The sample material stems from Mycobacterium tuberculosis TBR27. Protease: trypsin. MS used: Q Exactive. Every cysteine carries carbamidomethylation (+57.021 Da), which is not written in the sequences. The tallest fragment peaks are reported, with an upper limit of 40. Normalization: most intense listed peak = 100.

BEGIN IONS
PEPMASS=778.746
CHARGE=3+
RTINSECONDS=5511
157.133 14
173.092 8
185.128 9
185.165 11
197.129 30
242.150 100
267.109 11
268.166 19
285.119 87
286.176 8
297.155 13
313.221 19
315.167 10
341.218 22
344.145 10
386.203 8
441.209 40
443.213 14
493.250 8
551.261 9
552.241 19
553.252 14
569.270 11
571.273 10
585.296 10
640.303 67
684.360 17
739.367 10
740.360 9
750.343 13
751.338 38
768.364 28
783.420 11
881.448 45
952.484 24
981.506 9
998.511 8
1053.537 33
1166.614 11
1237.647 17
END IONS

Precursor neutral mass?
By the relation M = (m/z − 1.00728) × 3, M is 2333.216 Da.

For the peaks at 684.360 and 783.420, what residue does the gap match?
Subtraction gives 99.060, which matches the residue mass of valine (V) (99.068).

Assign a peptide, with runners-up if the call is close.
GALVDDIVNTVAITAIQAQGVHE
Probability correct: 99%

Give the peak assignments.
| m/z | ion |
|---|---|
| 157.133 | internal-AL-CO |
| 173.092 | internal-TA |
| 185.128 | internal-AL |
| 242.150 | b3 |
| 267.109 | y2-H2O |
| 268.166 | internal-AIT-H2O |
| 285.119 | y2 |
| 286.176 | internal-AIT |
| 297.155 | internal-VNT-H2O |
| 313.221 | a4 |
| 315.167 | internal-VNT |
| 341.218 | b4 |
| 344.145 | internal-DDI |
| 386.203 | internal-NTVA |
| 441.209 | y4 |
| 443.213 | internal-LVDD |
| 551.261 | y5-H2O |
| 552.241 | y5-NH3 |
| 553.252 | y5-NH3 13C |
| 569.270 | y5 |
| 571.273 | b6 |
| 640.303 | y6 |
| 684.360 | b7 |
| 750.343 | y7-H2O |
| 751.338 | y7-NH3 |
| 768.364 | y7 |
| 783.420 | b8 |
| 881.448 | y8 |
| 952.484 | y9 |
| 998.511 | b10 |
| 1053.537 | y10 |
| 1166.614 | y11 |
| 1237.647 | y12 |

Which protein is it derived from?
Phosphate acetyltransferase (pta, P9WHP1), residues 668 to 690.

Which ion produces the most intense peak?
At m/z 242.150 the ion is b3, which denotes the first 3 residues (GAL), charge 1+.